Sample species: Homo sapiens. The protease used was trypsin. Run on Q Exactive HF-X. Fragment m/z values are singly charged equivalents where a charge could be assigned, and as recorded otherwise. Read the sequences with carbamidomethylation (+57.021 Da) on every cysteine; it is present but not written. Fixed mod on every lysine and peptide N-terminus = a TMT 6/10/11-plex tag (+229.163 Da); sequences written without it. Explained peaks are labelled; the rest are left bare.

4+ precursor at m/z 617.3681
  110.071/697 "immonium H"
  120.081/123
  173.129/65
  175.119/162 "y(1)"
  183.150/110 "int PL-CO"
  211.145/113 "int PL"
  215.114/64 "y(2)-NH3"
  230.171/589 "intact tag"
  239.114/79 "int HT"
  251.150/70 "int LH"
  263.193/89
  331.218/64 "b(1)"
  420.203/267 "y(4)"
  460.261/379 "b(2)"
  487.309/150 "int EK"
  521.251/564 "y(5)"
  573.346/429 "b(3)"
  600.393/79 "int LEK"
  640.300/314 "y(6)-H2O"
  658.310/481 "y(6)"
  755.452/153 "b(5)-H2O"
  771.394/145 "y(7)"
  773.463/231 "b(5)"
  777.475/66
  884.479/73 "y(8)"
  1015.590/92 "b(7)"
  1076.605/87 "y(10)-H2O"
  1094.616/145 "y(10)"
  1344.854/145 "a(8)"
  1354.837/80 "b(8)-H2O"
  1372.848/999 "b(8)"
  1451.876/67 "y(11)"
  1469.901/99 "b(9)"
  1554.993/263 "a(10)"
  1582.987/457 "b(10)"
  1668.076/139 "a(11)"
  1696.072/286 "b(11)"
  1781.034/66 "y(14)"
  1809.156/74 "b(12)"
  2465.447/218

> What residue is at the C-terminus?
R (arginine).

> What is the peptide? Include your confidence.
TEILSLEKPLLLHTGMGR [confident]